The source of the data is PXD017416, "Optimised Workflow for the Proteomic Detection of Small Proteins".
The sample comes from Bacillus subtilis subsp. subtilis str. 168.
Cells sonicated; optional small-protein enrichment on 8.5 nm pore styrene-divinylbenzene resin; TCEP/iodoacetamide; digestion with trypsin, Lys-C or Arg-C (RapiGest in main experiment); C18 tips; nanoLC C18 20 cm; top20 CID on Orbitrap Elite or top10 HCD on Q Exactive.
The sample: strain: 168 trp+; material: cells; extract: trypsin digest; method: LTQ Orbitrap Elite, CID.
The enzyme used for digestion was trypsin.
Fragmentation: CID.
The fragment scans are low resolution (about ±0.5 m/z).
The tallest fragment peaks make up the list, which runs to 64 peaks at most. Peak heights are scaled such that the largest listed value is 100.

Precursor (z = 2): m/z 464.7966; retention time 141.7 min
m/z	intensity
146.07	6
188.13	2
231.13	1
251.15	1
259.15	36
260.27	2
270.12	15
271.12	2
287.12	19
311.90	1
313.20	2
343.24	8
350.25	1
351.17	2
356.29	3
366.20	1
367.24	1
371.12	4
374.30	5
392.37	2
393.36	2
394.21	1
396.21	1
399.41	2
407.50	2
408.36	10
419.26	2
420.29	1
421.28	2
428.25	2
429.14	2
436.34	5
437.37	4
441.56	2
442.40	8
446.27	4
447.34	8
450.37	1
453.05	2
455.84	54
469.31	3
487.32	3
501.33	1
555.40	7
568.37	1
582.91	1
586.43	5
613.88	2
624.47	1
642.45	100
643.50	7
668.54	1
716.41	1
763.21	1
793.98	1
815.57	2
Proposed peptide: unknown